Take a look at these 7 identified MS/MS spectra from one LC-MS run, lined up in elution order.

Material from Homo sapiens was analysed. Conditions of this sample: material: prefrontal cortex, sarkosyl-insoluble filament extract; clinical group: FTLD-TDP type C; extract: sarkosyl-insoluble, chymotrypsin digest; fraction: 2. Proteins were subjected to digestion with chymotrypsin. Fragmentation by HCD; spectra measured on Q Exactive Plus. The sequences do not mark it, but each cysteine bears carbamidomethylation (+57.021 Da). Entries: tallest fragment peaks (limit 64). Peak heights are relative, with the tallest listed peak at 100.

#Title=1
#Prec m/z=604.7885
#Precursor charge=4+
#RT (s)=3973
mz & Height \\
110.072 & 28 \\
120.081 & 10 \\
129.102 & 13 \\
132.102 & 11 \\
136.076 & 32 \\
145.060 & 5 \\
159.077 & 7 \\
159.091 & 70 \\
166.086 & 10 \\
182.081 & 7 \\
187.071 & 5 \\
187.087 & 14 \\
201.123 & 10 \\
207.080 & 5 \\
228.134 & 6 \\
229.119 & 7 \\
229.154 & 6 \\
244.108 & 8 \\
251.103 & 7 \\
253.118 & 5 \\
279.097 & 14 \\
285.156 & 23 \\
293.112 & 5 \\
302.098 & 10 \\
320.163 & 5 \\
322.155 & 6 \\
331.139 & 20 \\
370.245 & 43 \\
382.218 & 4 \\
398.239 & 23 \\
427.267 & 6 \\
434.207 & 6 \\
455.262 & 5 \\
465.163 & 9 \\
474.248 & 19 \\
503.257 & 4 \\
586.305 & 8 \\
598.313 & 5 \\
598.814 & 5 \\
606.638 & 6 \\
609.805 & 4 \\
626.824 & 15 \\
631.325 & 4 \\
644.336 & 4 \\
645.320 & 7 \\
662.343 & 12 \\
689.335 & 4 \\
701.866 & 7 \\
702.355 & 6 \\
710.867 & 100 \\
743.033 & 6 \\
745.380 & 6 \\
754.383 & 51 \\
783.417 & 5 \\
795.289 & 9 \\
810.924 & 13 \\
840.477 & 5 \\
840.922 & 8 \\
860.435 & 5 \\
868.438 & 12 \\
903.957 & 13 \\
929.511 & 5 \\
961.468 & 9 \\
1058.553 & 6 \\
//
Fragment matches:
710.87  y14++
159.09  W immonium
754.38  y15++
136.08  Y immonium
110.07  H immonium
331.14  b3+
474.25  y14+++
626.82  y12++
279.10  YD internal
810.92  y16++
903.96  y18++
662.34  y13++
868.44  y17++
132.10  y1+
302.10  DAD internal
201.12  LS internal
961.47  y19++
795.29  b7+
465.16  YDAD internal
244.11  GW internal
251.10  YD-CO internal
229.12  DL internal
701.87  y14-H2O++
159.08  DA-CO internal
702.36  y14-NH3++
1058.55  y10+
745.38  y15-H2O++
145.06  b2+
187.07  DA internal
598.81  y11++ 13C
598.31  y11++
929.51  y9+
503.26  y15+++
Possible peptides:
1. SGWYDADLSPAGHEEAKRGGQAL as its M+1 isotope: firm, 99%
Matched intensity: 67%
Bonds covered: 14 of 22
Source protein: Phosphoglycerate mutase 1 (PGAM1, P18669)
Taxon: Homo sapiens

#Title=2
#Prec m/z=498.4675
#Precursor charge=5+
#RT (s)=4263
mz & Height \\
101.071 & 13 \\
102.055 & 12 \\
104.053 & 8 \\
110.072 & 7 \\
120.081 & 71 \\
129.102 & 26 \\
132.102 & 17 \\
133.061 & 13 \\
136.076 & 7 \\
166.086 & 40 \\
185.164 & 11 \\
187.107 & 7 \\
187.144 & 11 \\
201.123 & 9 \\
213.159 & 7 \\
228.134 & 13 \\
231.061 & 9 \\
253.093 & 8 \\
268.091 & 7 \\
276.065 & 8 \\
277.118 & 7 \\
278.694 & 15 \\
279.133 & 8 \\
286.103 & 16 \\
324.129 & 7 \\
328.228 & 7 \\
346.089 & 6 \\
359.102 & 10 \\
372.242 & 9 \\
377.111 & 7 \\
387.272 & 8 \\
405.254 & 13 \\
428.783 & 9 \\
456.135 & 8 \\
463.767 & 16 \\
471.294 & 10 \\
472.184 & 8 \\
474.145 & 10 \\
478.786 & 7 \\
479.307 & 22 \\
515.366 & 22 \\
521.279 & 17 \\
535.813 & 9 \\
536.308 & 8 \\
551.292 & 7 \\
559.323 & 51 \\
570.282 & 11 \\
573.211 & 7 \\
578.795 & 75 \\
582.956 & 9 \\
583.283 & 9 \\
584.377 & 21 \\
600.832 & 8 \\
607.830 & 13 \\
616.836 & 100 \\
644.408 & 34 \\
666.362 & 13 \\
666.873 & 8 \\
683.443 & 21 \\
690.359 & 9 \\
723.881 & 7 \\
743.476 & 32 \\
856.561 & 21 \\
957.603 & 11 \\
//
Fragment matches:
616.84  y10++
578.80  b10++
559.32  y9++
644.41  y5+
743.48  y6+
129.10  b2++
515.37  y4+
479.31  y8++
683.44  b6+
584.38  b5+
856.56  y7+
521.28  b9++
132.10  y1+
463.77  b8++
101.07  Q immonium
228.13  VQ internal
607.83  y10-H2O++
102.06  E immonium
570.28  b10-NH3++
957.60  y8+
471.29  b4+
359.10  DCT-H2O internal
474.15  QDDD internal
428.78  y7++
372.24  y6++
231.06  DD internal
276.07  DC internal
387.27  y3+
377.11  DCT internal
213.16  y2-H2O+
723.88  y12++
346.09  DDD internal
Possible peptides:
1. KKDVIVQDDDVDCTLVEKRVL as its M+1 isotope: firm, 99%
Matched intensity: 63%
Bonds covered: 16 of 20
Source protein: Protein kinase C gamma type (PRKCG, P05129)
Taxon: Homo sapiens

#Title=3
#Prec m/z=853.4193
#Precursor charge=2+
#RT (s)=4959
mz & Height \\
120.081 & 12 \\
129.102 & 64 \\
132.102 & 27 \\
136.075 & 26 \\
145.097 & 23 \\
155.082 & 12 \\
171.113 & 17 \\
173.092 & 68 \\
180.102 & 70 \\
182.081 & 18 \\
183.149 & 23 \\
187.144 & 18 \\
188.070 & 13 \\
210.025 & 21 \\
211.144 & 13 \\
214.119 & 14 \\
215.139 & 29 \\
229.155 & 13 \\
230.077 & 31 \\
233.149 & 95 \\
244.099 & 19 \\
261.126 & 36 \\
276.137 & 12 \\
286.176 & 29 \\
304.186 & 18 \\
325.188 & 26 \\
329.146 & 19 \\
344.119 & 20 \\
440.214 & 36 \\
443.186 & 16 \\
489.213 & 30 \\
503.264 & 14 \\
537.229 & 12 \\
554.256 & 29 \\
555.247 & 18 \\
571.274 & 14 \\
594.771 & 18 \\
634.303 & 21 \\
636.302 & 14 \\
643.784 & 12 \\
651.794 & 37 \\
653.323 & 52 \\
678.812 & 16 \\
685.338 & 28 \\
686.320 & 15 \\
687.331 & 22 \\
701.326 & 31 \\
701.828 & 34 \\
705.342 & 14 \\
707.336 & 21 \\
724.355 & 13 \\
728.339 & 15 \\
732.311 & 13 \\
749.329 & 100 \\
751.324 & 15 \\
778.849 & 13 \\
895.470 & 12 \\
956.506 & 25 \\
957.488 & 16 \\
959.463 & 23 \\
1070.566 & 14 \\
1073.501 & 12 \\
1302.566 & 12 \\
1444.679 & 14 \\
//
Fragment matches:
749.33  b6+
233.15  y2+
653.32  PLNDNV internal
651.79  b11++
261.13  b2+
440.21  DPLN internal
701.83  b12++ 13C
701.33  b12++
489.21  KNMD internal
554.26  PLNDN internal
286.18  y3-H2O+
215.14  y2-H2O+
132.10  y1+
325.19  PLN internal
956.51  y9+
959.46  b8+
634.30  b5+
344.12  NDN internal
329.15  DNV internal
304.19  y3+
594.77  b10++
443.19  NDNV internal
728.34  b13-NH3++
503.26  b4+
778.85  b14-NH3++
732.31  b6-NH3+
1302.57  b11+
895.47  b8-CH4SO+
1073.50  b9+
Possible peptides:
1. LM[Oxidation]KNMDPLNDNVATL as its M+1 isotope: firm, 99%
Matched intensity: 53%
Bonds covered: 11 of 14
Source protein: Myosin-10 (MYH10, P35580)
Taxon: Homo sapiens

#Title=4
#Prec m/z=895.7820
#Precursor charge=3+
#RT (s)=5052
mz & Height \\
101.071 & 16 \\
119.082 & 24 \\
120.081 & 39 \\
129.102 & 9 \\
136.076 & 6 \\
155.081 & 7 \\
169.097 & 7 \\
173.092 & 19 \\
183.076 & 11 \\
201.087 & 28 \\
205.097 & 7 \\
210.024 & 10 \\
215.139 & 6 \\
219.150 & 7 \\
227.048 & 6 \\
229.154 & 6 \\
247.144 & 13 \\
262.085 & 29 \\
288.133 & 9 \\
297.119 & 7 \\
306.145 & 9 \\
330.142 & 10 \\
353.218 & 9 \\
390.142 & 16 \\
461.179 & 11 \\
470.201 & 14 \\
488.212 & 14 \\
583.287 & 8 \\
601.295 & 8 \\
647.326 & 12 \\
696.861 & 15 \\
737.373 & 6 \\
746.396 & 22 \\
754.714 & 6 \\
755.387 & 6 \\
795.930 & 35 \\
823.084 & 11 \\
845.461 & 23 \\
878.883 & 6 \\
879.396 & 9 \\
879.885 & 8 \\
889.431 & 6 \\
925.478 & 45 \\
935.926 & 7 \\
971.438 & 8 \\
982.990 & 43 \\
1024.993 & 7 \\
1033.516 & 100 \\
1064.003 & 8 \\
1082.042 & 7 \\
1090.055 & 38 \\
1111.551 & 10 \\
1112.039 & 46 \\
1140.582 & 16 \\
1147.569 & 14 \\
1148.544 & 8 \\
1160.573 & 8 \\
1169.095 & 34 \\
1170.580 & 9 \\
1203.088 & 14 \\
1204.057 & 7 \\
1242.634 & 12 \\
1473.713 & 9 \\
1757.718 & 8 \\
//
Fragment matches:
1033.52  y17++
925.48  y15++
982.99  y16++
120.08  F immonium
1090.06  y18++
795.93  y13++
1169.10  y20++
201.09  b2+
845.46  y14++
746.40  y12++
173.09  a2+
1140.58  y19++
101.07  Q immonium
696.86  y11++
488.21  b5-H2O+
647.33  y10++
1242.63  y21++
183.08  b2-H2O+
330.14  b3-H2O+
306.15  FGT internal
288.13  FGT-H2O internal
601.30  b6-H2O+
1160.57  y20-NH3++
205.10  FG internal
1024.99  y17-NH3++
215.14  TL internal
Possible peptides:
1. EAFGTLTDCVVVVNPQTKRSRCF as its M+1 isotope: firm, 99%
Matched intensity: 59%
Bonds covered: 12 of 22
Source protein: Heterogeneous nuclear ribonucleoprotein A0 (HNRNPA0, Q13151)
Taxon: Homo sapiens

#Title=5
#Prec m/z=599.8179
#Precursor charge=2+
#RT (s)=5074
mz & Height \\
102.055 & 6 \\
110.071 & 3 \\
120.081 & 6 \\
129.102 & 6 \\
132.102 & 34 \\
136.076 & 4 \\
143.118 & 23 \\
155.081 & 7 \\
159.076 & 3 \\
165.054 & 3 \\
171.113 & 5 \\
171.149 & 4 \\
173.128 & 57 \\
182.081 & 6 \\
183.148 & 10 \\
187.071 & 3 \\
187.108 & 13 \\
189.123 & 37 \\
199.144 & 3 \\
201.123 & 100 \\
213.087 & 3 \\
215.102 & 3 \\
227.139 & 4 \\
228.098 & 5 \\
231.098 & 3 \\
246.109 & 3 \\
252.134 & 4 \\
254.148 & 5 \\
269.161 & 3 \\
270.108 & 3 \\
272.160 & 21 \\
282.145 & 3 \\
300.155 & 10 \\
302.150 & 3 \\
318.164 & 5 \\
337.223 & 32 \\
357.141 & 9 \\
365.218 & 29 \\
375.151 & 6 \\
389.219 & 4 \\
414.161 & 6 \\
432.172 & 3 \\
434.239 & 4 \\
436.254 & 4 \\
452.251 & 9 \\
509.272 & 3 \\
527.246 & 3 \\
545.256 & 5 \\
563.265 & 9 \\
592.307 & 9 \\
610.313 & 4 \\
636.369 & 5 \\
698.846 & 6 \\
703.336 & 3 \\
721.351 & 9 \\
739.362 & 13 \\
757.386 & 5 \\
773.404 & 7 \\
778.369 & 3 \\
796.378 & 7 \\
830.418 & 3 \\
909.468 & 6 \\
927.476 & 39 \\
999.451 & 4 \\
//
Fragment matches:
201.12  b2+
173.13  a2+
927.48  y10+
189.12  y2+
132.10  y1+
365.22  PGPI internal
272.16  b3+
300.16  y3-H2O+
563.27  y6+
452.25  PGPIS internal
155.08  PG internal
773.40  y8+
375.15  SGTE internal
909.47  y10-H2O+
102.06  E immonium
171.11  y2-H2O+
254.15  b3-H2O+
228.10  SGT-H2O internal
318.16  y3+
636.37  b7+
545.26  y6-H2O+
252.13  PGP internal
231.10  TE internal
213.09  TE-H2O internal
246.11  SGT internal
159.08  GT internal
830.42  y9+
187.07  EG internal
509.27  PGPISG internal
Possible peptides:
1. SLAPGPISGTEGL: firm, 99%
Precursor error: -2.4 ppm
Matched intensity: 65%
Bonds covered: 8 of 12
Source protein: Peroxisomal 2,4-dienoyl-CoA reductase [(3E)-enoyl-CoA-producing] (DECR2, Q9NUI1)
Taxon: Homo sapiens

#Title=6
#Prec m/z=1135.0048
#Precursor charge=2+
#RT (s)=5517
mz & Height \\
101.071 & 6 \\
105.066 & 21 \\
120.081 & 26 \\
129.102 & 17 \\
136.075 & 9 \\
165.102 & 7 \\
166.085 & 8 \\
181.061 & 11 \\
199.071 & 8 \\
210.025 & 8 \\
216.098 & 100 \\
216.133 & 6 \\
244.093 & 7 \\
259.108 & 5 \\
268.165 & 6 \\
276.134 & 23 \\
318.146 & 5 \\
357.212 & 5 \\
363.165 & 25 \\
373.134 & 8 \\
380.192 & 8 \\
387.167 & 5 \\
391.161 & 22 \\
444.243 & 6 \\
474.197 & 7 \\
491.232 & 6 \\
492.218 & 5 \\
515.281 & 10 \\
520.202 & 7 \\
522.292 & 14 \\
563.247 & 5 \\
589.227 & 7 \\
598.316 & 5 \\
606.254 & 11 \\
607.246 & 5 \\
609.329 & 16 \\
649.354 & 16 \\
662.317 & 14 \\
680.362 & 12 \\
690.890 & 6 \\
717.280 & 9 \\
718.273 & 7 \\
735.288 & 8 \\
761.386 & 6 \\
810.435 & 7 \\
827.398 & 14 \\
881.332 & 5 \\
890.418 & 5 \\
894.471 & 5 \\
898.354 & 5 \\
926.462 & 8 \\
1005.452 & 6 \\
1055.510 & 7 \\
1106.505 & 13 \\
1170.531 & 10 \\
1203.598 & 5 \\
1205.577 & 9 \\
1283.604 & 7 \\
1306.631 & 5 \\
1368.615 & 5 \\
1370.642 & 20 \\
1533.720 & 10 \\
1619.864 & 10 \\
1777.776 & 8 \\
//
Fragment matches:
216.10  b2+
120.08  F immonium
363.17  b3+
276.13  QF internal
391.16  FQD internal
1370.64  y12+
609.33  y5+
522.29  y4+
827.40  y7+
680.36  y6+
606.25  b5+
1170.53  y10+
1533.72  y13+
136.08  Y immonium
717.28  b6-H2O+
735.29  b6+
1777.78  y15+
926.46  y8+
199.07  b2-NH3+
373.13  QDE internal
166.09  y1+
589.23  b5-NH3+
718.27  b6-NH3+
1283.60  y11+
520.20  FQDE internal
1055.51  y9+
474.20  b4-NH3+
244.09  QD internal
216.13  SK internal
491.23  b4+
444.24  SKEV internal
101.07  Q immonium
318.15  VM[Oxidation]A internal
898.35  b7+
881.33  b7-NH3+
357.21  KEV internal
Possible peptides:
1. SQFQDEYSLDEVM[Oxidation]ASKEVF as its M+1 isotope: firm, 99%
Matched intensity: 67%
Bonds covered: 15 of 18
Source protein: Sterol carrier protein 2 (SCP2, P22307)
Taxon: Homo sapiens

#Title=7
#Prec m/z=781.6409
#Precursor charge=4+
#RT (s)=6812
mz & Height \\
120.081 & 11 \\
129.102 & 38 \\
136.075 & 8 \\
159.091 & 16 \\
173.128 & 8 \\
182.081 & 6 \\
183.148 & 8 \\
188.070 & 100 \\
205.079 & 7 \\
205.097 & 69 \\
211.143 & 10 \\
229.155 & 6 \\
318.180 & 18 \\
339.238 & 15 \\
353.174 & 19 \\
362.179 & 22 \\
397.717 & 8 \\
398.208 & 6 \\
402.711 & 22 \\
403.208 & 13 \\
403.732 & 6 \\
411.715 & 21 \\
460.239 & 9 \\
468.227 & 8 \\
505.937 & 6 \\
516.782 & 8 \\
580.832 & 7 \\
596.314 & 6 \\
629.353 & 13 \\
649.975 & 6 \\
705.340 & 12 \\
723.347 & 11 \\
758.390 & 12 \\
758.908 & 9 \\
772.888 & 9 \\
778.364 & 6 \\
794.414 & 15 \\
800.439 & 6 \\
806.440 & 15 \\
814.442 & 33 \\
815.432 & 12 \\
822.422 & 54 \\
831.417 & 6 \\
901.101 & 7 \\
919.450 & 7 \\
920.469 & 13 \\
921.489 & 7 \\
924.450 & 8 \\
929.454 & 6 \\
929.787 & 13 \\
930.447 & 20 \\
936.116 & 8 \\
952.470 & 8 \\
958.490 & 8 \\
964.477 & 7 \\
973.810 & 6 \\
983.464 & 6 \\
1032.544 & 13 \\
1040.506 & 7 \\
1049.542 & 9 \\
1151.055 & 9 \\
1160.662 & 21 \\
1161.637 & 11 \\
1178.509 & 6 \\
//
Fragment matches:
205.10  y1+
822.42  b8+
814.44  b15++
362.18  b7++
402.71  b8-H2O++
1160.66  b11+
411.72  b8++
353.17  b7-H2O++
318.18  y2+
159.09  W immonium
339.24  PIK internal
403.21  b8-NH3++
920.47  b17++
629.35  b12++
1032.54  b10+
705.34  b7-H2O+
723.35  b7+
120.08  F immonium
211.14  PI internal
460.24  b9++
468.23  PPCI internal
516.78  b10++
183.15  PI-CO internal
580.83  b11++
Possible peptides:
1. HRSGSPTVPIKPPCIPN[Deamidated]GKENFSGGTSLW as its M+2 isotope: good, 85%
2. HRSGSPTVPIKPPCIPNGKEN[Deamidated]FSGGTSLW as its M+2 isotope: speculative, 5%
Matched intensity: 50%
Bonds covered: 10 of 28
Source protein: Calcium/calmodulin-dependent protein kinase type II subunit delta (CAMK2D, Q13557)
Taxon: Homo sapiens